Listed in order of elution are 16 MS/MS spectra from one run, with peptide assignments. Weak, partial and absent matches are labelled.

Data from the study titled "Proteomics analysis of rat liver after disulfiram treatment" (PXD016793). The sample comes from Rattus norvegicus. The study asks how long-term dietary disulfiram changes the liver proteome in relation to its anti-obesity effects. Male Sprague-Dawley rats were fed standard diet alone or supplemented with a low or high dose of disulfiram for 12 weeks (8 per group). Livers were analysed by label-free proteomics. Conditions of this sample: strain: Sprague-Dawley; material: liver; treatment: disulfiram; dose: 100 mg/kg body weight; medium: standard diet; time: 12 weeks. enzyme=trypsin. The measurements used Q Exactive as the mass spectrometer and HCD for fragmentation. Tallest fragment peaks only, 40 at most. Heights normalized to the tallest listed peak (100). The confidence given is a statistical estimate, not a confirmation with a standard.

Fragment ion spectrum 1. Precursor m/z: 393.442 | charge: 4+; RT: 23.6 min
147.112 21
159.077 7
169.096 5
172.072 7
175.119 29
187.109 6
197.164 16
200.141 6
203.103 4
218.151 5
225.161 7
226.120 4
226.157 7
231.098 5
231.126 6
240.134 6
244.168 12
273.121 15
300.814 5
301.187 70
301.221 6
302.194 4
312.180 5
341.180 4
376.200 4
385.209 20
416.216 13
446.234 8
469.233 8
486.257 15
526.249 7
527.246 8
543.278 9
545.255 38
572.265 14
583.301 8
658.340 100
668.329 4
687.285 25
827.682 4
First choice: TGNLTEEDKHNNAK
Match confidence: 90%
Next best: nothing close
Calculated monoisotopic mass: 1569.7383 Da
From protein: Plastin-3 (Pls3, Q63598)
Fragment assignments:
147.112 21 y1
159.077 7 b2
169.096 5 unknown
172.072 7 unknown
175.119 29 unknown
187.109 6 unknown
197.164 16 unknown
200.141 6 y2-H2O
203.103 4 unknown
218.151 5 y2
225.161 7 unknown
226.120 4 unknown
226.157 7 unknown
231.098 5 unknown
231.126 6 unknown
240.134 6 unknown
244.168 12 unknown
273.121 15 b3
300.814 5 unknown
301.187 70 unknown
301.221 6 unknown
302.194 4 unknown
312.180 5 unknown
341.180 4 unknown
376.200 4 unknown
385.209 20 unknown
416.216 13 unknown
446.234 8 y4
469.233 8 b5-H2O
486.257 15 unknown
526.249 7 unknown
527.246 8 unknown
543.278 9 unknown
545.255 38 unknown
572.265 14 unknown
583.301 8 y5
658.340 100 unknown
668.329 4 unknown
687.285 25 unknown
827.682 4 unknown

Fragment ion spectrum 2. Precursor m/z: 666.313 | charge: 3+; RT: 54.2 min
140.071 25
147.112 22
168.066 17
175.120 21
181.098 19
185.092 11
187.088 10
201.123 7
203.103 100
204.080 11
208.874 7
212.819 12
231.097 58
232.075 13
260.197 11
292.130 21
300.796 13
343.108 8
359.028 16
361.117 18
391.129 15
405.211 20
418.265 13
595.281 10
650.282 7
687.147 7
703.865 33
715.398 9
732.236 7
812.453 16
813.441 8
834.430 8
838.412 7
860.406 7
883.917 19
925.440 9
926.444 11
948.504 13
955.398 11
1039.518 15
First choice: TEC(cam)AEPPRDEPPAEGTLK
Match confidence: 90%
Next best: nothing close
Calculated monoisotopic mass: 1995.9208 Da
From protein: Serine/threonine-protein phosphatase 5 (Ppp5c, P53042)
Fragment assignments:
140.071 25 unknown
147.112 22 y1
168.066 17 unknown
175.120 21 unknown
181.098 19 unknown
185.092 11 unknown
187.088 10 unknown
201.123 7 y4-NH3^2
203.103 100 a2
204.080 11 int(C(cam)A-CO)
208.874 7 unknown
212.819 12 unknown
231.097 58 b2
232.075 13 int(C(cam)A)
260.197 11 y2
292.130 21 unknown
300.796 13 unknown
343.108 8 int(EC(cam)A-H2O)
359.028 16 unknown
361.117 18 int(EC(cam)A)
391.129 15 b3
405.211 20 unknown
418.265 13 y4
595.281 10 int(PPRDE)
650.282 7 unknown
687.147 7 unknown
703.865 33 y13^2
715.398 9 y7
732.236 7 unknown
812.453 16 y8
813.441 8 unknown
834.430 8 unknown
838.412 7 unknown
860.406 7 unknown
883.917 19 y16^2
925.440 9 unknown
926.444 11 unknown
948.504 13 unknown
955.398 11 unknown
1039.518 15 unknown

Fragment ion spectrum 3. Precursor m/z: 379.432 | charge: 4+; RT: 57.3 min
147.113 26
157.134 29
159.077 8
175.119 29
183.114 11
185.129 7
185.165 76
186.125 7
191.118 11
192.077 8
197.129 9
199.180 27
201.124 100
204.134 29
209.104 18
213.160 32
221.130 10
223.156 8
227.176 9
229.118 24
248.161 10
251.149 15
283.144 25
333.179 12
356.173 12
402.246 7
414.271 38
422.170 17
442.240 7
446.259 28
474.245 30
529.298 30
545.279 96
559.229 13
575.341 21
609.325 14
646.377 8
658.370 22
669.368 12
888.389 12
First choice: GTFAHLSELHC(cam)DK
Match confidence: 90%
Next best: nothing close
Calculated monoisotopic mass: 1513.6984 Da
Fragment assignments:
147.113 26 y1
157.134 29 unknown
159.077 8 b2
175.119 29 unknown
183.114 11 unknown
185.129 7 unknown
185.165 76 unknown
186.125 7 unknown
191.118 11 unknown
192.077 8 unknown
197.129 9 unknown
199.180 27 unknown
201.124 100 unknown
204.134 29 unknown
209.104 18 unknown
213.160 32 unknown
221.130 10 unknown
223.156 8 unknown
227.176 9 unknown
229.118 24 unknown
248.161 10 unknown
251.149 15 unknown
283.144 25 unknown
333.179 12 unknown
356.173 12 unknown
402.246 7 unknown
414.271 38 unknown
422.170 17 y3
442.240 7 unknown
446.259 28 unknown
474.245 30 unknown
529.298 30 unknown
545.279 96 unknown
559.229 13 y4
575.341 21 unknown
609.325 14 unknown
646.377 8 unknown
658.370 22 unknown
669.368 12 unknown
888.389 12 y7

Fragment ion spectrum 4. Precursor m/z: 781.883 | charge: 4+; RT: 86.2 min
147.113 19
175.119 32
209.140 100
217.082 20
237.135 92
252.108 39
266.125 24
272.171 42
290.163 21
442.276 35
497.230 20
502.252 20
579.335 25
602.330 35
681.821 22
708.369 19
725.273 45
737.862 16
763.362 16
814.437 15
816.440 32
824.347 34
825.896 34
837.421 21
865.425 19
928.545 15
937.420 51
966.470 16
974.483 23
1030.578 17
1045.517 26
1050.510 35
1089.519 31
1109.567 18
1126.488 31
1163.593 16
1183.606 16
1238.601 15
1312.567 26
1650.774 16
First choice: HVAGHYISPFHDIPLKADC(cam)EEEHGIPR
Match confidence: 99%
Next best: nothing close
Calculated monoisotopic mass: 3123.4985 Da
From protein: inorganic diphosphatase (Ppa2, D4A830)
Fragment assignments:
147.113 19 unknown
175.119 32 y1
209.140 100 a2
217.082 20 unknown
237.135 92 b2
252.108 39 unknown
266.125 24 int(AGH)
272.171 42 y2
290.163 21 b3-H2O
442.276 35 y4
497.230 20 unknown
502.252 20 b5
579.335 25 y5
602.330 35 unknown
681.821 22 unknown
708.369 19 y6
725.273 45 unknown
737.862 16 b13^2
763.362 16 b20^3
814.437 15 unknown
816.440 32 unknown
824.347 34 unknown
825.896 34 y14^2
837.421 21 y7
865.425 19 b8
928.545 15 unknown
937.420 51 unknown
966.470 16 y8
974.483 23 unknown
1030.578 17 unknown
1045.517 26 unknown
1050.510 35 unknown
1089.519 31 unknown
1109.567 18 b10
1126.488 31 y9
1163.593 16 unknown
1183.606 16 unknown
1238.601 15 unknown
1312.567 26 y11
1650.774 16 y14

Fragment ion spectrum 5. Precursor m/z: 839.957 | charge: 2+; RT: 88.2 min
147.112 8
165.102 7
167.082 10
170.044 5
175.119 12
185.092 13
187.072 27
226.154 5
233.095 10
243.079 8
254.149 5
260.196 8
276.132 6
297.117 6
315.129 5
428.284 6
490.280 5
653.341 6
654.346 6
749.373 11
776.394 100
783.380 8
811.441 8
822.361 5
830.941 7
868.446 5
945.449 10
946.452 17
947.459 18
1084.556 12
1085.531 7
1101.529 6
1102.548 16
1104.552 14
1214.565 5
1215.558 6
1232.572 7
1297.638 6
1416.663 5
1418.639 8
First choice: KPGVNVASDWSIHLR
Match confidence: 90%
Next best: nothing close
Calculated monoisotopic mass: 1677.8951 Da
Fragment assignments:
147.112 8 unknown
165.102 7 unknown
167.082 10 unknown
170.044 5 unknown
175.119 12 y1
185.092 13 unknown
187.072 27 unknown
226.154 5 b2
233.095 10 unknown
243.079 8 unknown
254.149 5 unknown
260.196 8 unknown
276.132 6 unknown
297.117 6 unknown
315.129 5 unknown
428.284 6 unknown
490.280 5 unknown
653.341 6 unknown
654.346 6 unknown
749.373 11 unknown
776.394 100 unknown
783.380 8 unknown
811.441 8 y6
822.361 5 unknown
830.941 7 parent-H2O^2
868.446 5 b9
945.449 10 unknown
946.452 17 unknown
947.459 18 unknown
1084.556 12 y9
1085.531 7 unknown
1101.529 6 unknown
1102.548 16 unknown
1104.552 14 unknown
1214.565 5 unknown
1215.558 6 unknown
1232.572 7 unknown
1297.638 6 y11
1416.663 5 unknown
1418.639 8 unknown

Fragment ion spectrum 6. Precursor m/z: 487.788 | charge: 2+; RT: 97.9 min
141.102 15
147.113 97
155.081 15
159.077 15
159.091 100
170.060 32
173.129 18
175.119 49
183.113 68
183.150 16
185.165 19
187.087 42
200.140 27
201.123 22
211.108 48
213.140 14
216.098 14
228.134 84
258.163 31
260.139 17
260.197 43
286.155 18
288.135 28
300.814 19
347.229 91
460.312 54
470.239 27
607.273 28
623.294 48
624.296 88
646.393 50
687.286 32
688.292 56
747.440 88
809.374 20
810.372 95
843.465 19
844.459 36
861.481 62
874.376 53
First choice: LNTWISLK
Match confidence: 99%
Next best: nothing close
Calculated monoisotopic mass: 973.5597 Da
Fragment assignments:
141.102 15 unknown
147.113 97 y1
155.081 15 unknown
159.077 15 unknown
159.091 100 Imm-W
170.060 32 unknown
173.129 18 int(IS-CO)
175.119 49 unknown
183.113 68 int(IS-H2O)
183.150 16 unknown
185.165 19 unknown
187.087 42 unknown
200.140 27 a2
201.123 22 int(IS)
211.108 48 b2-NH3
213.140 14 unknown
216.098 14 int(NT)
228.134 84 b2
258.163 31 unknown
260.139 17 int(TW-CO)
260.197 43 y2
286.155 18 unknown
288.135 28 int(TW)
300.814 19 unknown
347.229 91 y3
460.312 54 y4
470.239 27 unknown
607.273 28 unknown
623.294 48 unknown
624.296 88 unknown
646.393 50 y5
687.286 32 unknown
688.292 56 unknown
747.440 88 y6
809.374 20 unknown
810.372 95 unknown
843.465 19 y7-H2O
844.459 36 y7-NH3
861.481 62 y7
874.376 53 unknown

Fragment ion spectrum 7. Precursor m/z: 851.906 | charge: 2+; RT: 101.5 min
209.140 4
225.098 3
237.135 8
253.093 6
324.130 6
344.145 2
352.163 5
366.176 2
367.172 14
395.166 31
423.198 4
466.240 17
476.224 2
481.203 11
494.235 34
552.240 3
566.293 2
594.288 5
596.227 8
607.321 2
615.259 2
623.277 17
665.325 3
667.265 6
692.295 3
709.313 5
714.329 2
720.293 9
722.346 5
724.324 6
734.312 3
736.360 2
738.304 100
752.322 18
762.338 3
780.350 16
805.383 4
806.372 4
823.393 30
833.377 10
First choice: HC(cam)SLFDVSHMLQTK
Match confidence: 60%
Next best: another sequence or form 40%
Fragment assignments:
209.140 4 unknown
225.098 3 unknown
237.135 8 unknown
253.093 6 unknown
324.130 6 unknown
344.145 2 unknown
352.163 5 unknown
366.176 2 unknown
367.172 14 unknown
395.166 31 unknown
423.198 4 unknown
466.240 17 unknown
476.224 2 unknown
481.203 11 unknown
494.235 34 unknown
552.240 3 unknown
566.293 2 unknown
594.288 5 y10-H2O^2
596.227 8 unknown
607.321 2 unknown
615.259 2 unknown
623.277 17 unknown
665.325 3 unknown
667.265 6 unknown
692.295 3 unknown
709.313 5 unknown
714.329 2 unknown
720.293 9 unknown
722.346 5 unknown
724.324 6 unknown
734.312 3 unknown
736.360 2 unknown
738.304 100 unknown
752.322 18 unknown
762.338 3 unknown
780.350 16 unknown
805.383 4 unknown
806.372 4 unknown
823.393 30 unknown
833.377 10 unknown

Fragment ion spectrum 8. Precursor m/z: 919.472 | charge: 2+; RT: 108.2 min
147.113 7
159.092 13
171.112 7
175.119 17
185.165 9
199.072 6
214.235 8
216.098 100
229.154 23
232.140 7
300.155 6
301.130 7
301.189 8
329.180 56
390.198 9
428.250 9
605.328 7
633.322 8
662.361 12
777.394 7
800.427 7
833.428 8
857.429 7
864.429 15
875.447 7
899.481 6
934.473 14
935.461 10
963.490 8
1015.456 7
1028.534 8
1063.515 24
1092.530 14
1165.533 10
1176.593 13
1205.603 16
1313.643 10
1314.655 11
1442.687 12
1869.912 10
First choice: KFDEILEVSDGIM(ox)VAR
Match confidence: 90%
Next best: nothing close
Calculated monoisotopic mass: 1836.9292 Da
From protein: Pyruvate kinase PKLR (Pklr, P12928)
Fragment assignments:
147.113 7 unknown
159.092 13 unknown
171.112 7 unknown
175.119 17 y1
185.165 9 unknown
199.072 6 unknown
214.235 8 unknown
216.098 100 unknown
229.154 23 unknown
232.140 7 unknown
300.155 6 unknown
301.130 7 unknown
301.189 8 unknown
329.180 56 unknown
390.198 9 unknown
428.250 9 unknown
605.328 7 a5
633.322 8 b5
662.361 12 y6
777.394 7 y7
800.427 7 y8-CH4SO
833.428 8 unknown
857.429 7 b7-H2O
864.429 15 y8
875.447 7 b7
899.481 6 unknown
934.473 14 unknown
935.461 10 unknown
963.490 8 y9
1015.456 7 unknown
1028.534 8 y10-CH4SO
1063.515 24 unknown
1092.530 14 y10
1165.533 10 unknown
1176.593 13 b10
1205.603 16 y11
1313.643 10 unknown
1314.655 11 unknown
1442.687 12 unknown
1869.912 10 unknown

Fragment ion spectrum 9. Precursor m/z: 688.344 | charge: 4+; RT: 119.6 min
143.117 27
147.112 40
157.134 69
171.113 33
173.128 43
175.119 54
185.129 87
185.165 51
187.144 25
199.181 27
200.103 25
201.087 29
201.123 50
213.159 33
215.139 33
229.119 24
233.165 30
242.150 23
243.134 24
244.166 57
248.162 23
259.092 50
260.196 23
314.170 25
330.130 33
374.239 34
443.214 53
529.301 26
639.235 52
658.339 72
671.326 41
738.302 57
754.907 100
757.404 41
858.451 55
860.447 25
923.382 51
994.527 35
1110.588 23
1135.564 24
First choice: NHEEEVQGLEAQIASSGLTVEVDAPK
Match confidence: 90%
Next best: nothing close
Calculated monoisotopic mass: 2749.3406 Da
From protein: Keratin, type I cytoskeletal 18 (Krt18, Q5BJY9)
Fragment assignments:
143.117 27 unknown
147.112 40 y1
157.134 69 unknown
171.113 33 unknown
173.128 43 unknown
175.119 54 unknown
185.129 87 unknown
185.165 51 unknown
187.144 25 unknown
199.181 27 unknown
200.103 25 unknown
201.087 29 unknown
201.123 50 unknown
213.159 33 unknown
215.139 33 unknown
229.119 24 unknown
233.165 30 unknown
242.150 23 unknown
243.134 24 unknown
244.166 57 y2
248.162 23 unknown
259.092 50 unknown
260.196 23 unknown
314.170 25 int(LEA)
330.130 33 unknown
374.239 34 unknown
443.214 53 int(VEVD)
529.301 26 y5
639.235 52 b5
658.339 72 y6
671.326 41 unknown
738.302 57 b6
754.907 100 unknown
757.404 41 y7
858.451 55 y8
860.447 25 unknown
923.382 51 b8
994.527 35 unknown
1110.588 23 unknown
1135.564 24 unknown

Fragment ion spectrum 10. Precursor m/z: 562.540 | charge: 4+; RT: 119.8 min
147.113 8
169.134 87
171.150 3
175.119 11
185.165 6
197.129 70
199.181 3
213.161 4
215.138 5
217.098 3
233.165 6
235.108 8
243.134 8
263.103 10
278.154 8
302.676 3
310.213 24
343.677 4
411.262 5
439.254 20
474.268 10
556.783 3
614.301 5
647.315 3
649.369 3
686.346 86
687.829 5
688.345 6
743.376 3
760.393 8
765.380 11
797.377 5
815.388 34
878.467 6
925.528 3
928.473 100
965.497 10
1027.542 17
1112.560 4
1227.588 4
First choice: IKENFQIFDFSLTKEEMK
Match confidence: 90%
Next best: nothing close
Calculated monoisotopic mass: 2246.1293 Da
From protein: Aldo-keto reductase family 1 member D1 (Akr1d1, P31210)
Fragment assignments:
147.113 8 y1
169.134 87 unknown
171.150 3 unknown
175.119 11 unknown
185.165 6 unknown
197.129 70 unknown
199.181 3 unknown
213.161 4 unknown
215.138 5 unknown
217.098 3 unknown
233.165 6 unknown
235.108 8 unknown
243.134 8 unknown
263.103 10 unknown
278.154 8 y2
302.676 3 unknown
310.213 24 unknown
343.677 4 unknown
411.262 5 unknown
439.254 20 unknown
474.268 10 unknown
556.783 3 y9^2
614.301 5 y10^2
647.315 3 y5-NH3
649.369 3 unknown
686.346 86 unknown
687.829 5 y11^2
688.345 6 unknown
743.376 3 b6-NH3
760.393 8 b6
765.380 11 y6
797.377 5 unknown
815.388 34 unknown
878.467 6 y7
925.528 3 unknown
928.473 100 unknown
965.497 10 y8
1027.542 17 unknown
1112.560 4 y9
1227.588 4 y10

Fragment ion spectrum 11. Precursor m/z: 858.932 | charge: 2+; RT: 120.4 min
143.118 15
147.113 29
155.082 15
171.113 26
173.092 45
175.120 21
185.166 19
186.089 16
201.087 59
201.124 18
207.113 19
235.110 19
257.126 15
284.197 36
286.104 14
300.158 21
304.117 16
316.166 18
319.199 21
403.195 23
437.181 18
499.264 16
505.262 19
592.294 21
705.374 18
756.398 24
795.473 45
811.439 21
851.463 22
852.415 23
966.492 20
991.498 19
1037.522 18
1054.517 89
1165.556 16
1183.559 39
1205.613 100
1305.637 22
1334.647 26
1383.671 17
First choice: FSVSIEPESNFIGYK
Match confidence: 90%
Next best: nothing close
Calculated monoisotopic mass: 1715.8407 Da
Fragment assignments:
143.118 15 unknown
147.113 29 y1
155.082 15 unknown
171.113 26 unknown
173.092 45 unknown
175.120 21 unknown
185.166 19 unknown
186.089 16 unknown
201.087 59 unknown
201.124 18 unknown
207.113 19 a2
235.110 19 b2
257.126 15 unknown
284.197 36 unknown
286.104 14 unknown
300.158 21 unknown
304.117 16 unknown
316.166 18 b3-H2O
319.199 21 unknown
403.195 23 b4-H2O
437.181 18 unknown
499.264 16 unknown
505.262 19 unknown
592.294 21 y10^2
705.374 18 unknown
756.398 24 unknown
795.473 45 unknown
811.439 21 unknown
851.463 22 unknown
852.415 23 unknown
966.492 20 unknown
991.498 19 unknown
1037.522 18 unknown
1054.517 89 y9
1165.556 16 y10-H2O
1183.559 39 y10
1205.613 100 unknown
1305.637 22 unknown
1334.647 26 unknown
1383.671 17 y12

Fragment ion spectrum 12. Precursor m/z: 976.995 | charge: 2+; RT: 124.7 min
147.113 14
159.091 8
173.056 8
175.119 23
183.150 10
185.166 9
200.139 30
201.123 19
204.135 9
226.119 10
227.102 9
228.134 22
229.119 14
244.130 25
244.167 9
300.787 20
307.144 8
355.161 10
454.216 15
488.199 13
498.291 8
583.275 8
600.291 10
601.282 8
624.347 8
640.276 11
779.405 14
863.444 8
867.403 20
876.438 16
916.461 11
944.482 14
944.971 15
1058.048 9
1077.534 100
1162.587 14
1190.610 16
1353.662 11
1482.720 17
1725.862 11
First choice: NLDKEYLPIGGLADFC(cam)K
Match confidence: 99%
Next best: nothing close
Calculated monoisotopic mass: 1951.9713 Da
Fragment assignments:
147.113 14 y1
159.091 8 unknown
173.056 8 unknown
175.119 23 unknown
183.150 10 unknown
185.166 9 unknown
200.139 30 a2
201.123 19 int(LD-CO)
204.135 9 unknown
226.119 10 unknown
227.102 9 unknown
228.134 22 b2
229.119 14 int(LD)
244.130 25 int(DK)
244.167 9 unknown
300.787 20 unknown
307.144 8 y2
355.161 10 unknown
454.216 15 y3
488.199 13 unknown
498.291 8 unknown
583.275 8 b5-NH3
600.291 10 b5
601.282 8 unknown
624.347 8 unknown
640.276 11 y5
779.405 14 unknown
863.444 8 y15^2
867.403 20 y8
876.438 16 b7
916.461 11 unknown
944.482 14 unknown
944.971 15 unknown
1058.048 9 unknown
1077.534 100 y10
1162.587 14 unknown
1190.610 16 y11
1353.662 11 y12
1482.720 17 y13
1725.862 11 y15

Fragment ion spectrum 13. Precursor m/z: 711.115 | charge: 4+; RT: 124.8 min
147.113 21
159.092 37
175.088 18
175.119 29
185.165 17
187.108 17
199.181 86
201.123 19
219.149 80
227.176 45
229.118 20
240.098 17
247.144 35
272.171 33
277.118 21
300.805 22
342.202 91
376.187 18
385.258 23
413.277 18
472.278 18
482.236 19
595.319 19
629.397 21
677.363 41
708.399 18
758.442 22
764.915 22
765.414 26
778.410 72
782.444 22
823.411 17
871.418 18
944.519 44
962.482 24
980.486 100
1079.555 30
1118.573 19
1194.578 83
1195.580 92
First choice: VFEMVEALQEHPRDPNQILIGYSR
Match confidence: 90%
Next best: nothing close
Calculated monoisotopic mass: 2840.4279 Da
From protein: LLGL scribble cell polarity complex component 2 (Llgl2, A0A8I5Y153)
Fragment assignments:
147.113 21 unknown
159.092 37 unknown
175.088 18 unknown
175.119 29 y1
185.165 17 unknown
187.108 17 unknown
199.181 86 unknown
201.123 19 unknown
219.149 80 a2
227.176 45 unknown
229.118 20 unknown
240.098 17 unknown
247.144 35 b2
272.171 33 unknown
277.118 21 unknown
300.805 22 unknown
342.202 91 unknown
376.187 18 b3
385.258 23 unknown
413.277 18 unknown
472.278 18 unknown
482.236 19 y4
595.319 19 y5
629.397 21 unknown
677.363 41 unknown
708.399 18 y6
758.442 22 unknown
764.915 22 y13^2
765.414 26 y13^2 isotope
778.410 72 unknown
782.444 22 unknown
823.411 17 unknown
871.418 18 unknown
944.519 44 unknown
962.482 24 unknown
980.486 100 unknown
1079.555 30 unknown
1118.573 19 y19^2
1194.578 83 unknown
1195.580 92 unknown

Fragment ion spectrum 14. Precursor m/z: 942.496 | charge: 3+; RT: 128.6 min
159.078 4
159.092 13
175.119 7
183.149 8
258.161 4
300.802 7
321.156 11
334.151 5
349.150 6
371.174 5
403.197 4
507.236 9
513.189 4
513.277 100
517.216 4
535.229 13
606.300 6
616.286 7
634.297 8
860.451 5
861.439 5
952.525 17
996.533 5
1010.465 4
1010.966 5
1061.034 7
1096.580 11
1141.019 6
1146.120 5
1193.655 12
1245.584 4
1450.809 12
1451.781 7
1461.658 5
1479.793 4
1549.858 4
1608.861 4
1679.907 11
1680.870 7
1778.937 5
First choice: GSGFWVAESGGQIVGTVGALPVKDPPSGR
Match confidence: 90%
Next best: nothing close
Calculated monoisotopic mass: 2824.4508 Da
From protein: N-acetyltransferase 8 (Nat8, Q9QXT3)
Fragment assignments:
159.078 4 int(GT)
159.092 13 Imm-W
175.119 7 y1
183.149 8 unknown
258.161 4 unknown
300.802 7 unknown
321.156 11 a4
334.151 5 unknown
349.150 6 b4
371.174 5 unknown
403.197 4 unknown
507.236 9 a5
513.189 4 unknown
513.277 100 y5
517.216 4 b5-H2O
535.229 13 b5
606.300 6 a6
616.286 7 b6-H2O
634.297 8 b6
860.451 5 unknown
861.439 5 unknown
952.525 17 y9
996.533 5 y21^2
1010.465 4 unknown
1010.966 5 unknown
1061.034 7 unknown
1096.580 11 y23^2
1141.019 6 unknown
1146.120 5 y24^2
1193.655 12 y12
1245.584 4 unknown
1450.809 12 y15
1451.781 7 unknown
1461.658 5 unknown
1479.793 4 unknown
1549.858 4 y16
1608.861 4 unknown
1679.907 11 unknown
1680.870 7 unknown
1778.937 5 unknown

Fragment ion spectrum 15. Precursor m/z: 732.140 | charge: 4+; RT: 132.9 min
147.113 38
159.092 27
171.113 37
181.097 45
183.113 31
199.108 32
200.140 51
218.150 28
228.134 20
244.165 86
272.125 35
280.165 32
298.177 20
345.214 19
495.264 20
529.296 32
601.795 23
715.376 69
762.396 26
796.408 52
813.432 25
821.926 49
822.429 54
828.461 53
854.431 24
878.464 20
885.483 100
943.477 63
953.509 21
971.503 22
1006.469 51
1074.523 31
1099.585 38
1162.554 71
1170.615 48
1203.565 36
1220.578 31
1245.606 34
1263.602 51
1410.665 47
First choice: KGTELWLGVDALGLNIYEHDDKLTPK
Match confidence: 99%
Next best: nothing close
Calculated monoisotopic mass: 2924.5284 Da
From protein: Radixin (Rdx, Q5PQK5)
Fragment assignments:
147.113 38 y1
159.092 27 Imm-W
171.113 37 int(LG)
181.097 45 int(TP-H2O)
183.113 31 unknown
199.108 32 int(TP)
200.140 51 unknown
218.150 28 unknown
228.134 20 unknown
244.165 86 y2
272.125 35 int(GVD)
280.165 32 unknown
298.177 20 unknown
345.214 19 y3
495.264 20 unknown
529.296 32 b5
601.795 23 unknown
715.376 69 b6
762.396 26 unknown
796.408 52 unknown
813.432 25 unknown
821.926 49 y14^2
822.429 54 y14^2 isotope
828.461 53 b7
854.431 24 unknown
878.464 20 y15^2
885.483 100 b8
943.477 63 unknown
953.509 21 y8
971.503 22 y17^2
1006.469 51 unknown
1074.523 31 unknown
1099.585 38 b10
1162.554 71 unknown
1170.615 48 b11
1203.565 36 unknown
1220.578 31 unknown
1245.606 34 y10
1263.602 51 unknown
1410.665 47 unknown
Likely co-fragmented peptide: QVQRPGFFMEPTVFTGVEDHMYLAK [z=4] - y2 218.15, b2 228.13, y6 762.40, b7 813.43, y8 1006.47, y10 1162.55, y11 1263.60, y12 1410.67

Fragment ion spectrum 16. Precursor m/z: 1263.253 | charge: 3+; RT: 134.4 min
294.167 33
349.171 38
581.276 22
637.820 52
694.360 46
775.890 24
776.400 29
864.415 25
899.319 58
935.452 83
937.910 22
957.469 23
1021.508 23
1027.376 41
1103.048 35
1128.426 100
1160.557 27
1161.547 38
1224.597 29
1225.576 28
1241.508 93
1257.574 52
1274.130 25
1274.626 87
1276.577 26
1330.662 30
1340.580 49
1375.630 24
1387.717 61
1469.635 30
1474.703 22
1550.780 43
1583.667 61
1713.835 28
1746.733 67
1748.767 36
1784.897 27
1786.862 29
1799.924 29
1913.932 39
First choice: RHPYFYAPELLYYAEKYNEVLTQC(cam)C(cam)TESDK
Match confidence: 99%
Next best: nothing close
Calculated monoisotopic mass: 3786.7334 Da
From protein: Albumin (Alb, P02770)
Fragment assignments:
294.167 33 b2
349.171 38 y3
581.276 22 b9^2
637.820 52 b10^2
694.360 46 b11^2
775.890 24 b12^2
776.400 29 unknown
864.415 25 b6
899.319 58 y7
935.452 83 b7
937.910 22 y15^2
957.469 23 b15^2
1021.508 23 b16^2
1027.376 41 y8
1103.048 35 b17^2
1128.426 100 y9
1160.557 27 unknown
1161.547 38 b9
1224.597 29 b19^2
1225.576 28 unknown
1241.508 93 y10
1257.574 52 y20^2
1274.130 25 b20^2
1274.626 87 b10
1276.577 26 unknown
1330.662 30 b21^2
1340.580 49 y11
1375.630 24 unknown
1387.717 61 b11
1469.635 30 y12
1474.703 22 unknown
1550.780 43 b12
1583.667 61 y13
1713.835 28 b13
1746.733 67 y14
1748.767 36 unknown
1784.897 27 b14
1786.862 29 unknown
1799.924 29 unknown
1913.932 39 b15